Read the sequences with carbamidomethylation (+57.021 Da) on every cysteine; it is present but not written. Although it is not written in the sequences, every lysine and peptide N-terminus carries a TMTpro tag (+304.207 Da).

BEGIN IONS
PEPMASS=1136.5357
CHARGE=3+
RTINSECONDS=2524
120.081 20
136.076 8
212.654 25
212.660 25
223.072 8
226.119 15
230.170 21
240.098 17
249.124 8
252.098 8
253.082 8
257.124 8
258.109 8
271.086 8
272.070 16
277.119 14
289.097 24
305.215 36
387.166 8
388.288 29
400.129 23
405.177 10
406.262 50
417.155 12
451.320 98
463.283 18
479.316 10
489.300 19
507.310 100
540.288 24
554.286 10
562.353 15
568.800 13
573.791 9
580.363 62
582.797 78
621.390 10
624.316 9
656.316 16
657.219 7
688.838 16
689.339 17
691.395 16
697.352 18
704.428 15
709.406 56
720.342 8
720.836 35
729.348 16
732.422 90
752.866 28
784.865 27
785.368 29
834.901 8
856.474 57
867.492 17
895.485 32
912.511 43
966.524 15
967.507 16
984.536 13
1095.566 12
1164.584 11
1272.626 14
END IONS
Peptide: TTPQYM(ox)EGM(ox)EQVFEQCQQFEEK, 0.90
Mods: oxidation on M6 and oxidation on M9
Chemical formula: C134[13C]14H225N31[15N]4O50S3
Theoretical neutral mass: 3406.5653 Da
Precursor mass error: +5.9 ppm
Backbone bonds with an ion: 10 of 21
Taxon: Rattus norvegicus
Order not fixed by the main ion series: P3-Q4, M6-Q15, C16-Q17
Assignments: y1 at 451.320 | y2 at 580.363 | y3 at 709.406 | y4 at 856.474 | y5 at 984.536 | y7 at 1272.626 | b1 at 406.262 | b2 at 507.310 | b4 at 732.422 | b5 at 895.485 | y2-H2O at 562.353 | y3-H2O at 691.395 | y5-H2O at 966.524 | y5-NH3 at 967.507 | y6-NH3 at 1095.566 | b2-H2O at 489.300 | b8-CH4SO at 1164.584 | a2 at 479.316 | a4 at 704.428 | a5 at 867.492 | int(PQ) at 226.119 | int(EQ-H2O) at 240.098 | int(FE-CO) at 249.124 | int(QQ) at 257.124 | int(EQ) at 258.109 | int(FE) at 277.119 | int(QC) at 289.097 | int(FEQ-H2O) at 387.166 | int(FEQ) at 405.177 | int(QCQ) at 417.155 | imm(F) at 120.081 | imm(Y) at 136.076 | intact tag at 305.215

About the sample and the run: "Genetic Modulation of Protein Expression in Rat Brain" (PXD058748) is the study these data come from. The biological material was derived from Rattus norvegicus. Experimental condition: material: whole brain. Proteins were cut into peptides with trypsin. Instrument: Orbitrap Fusion; fragmentation: HCD.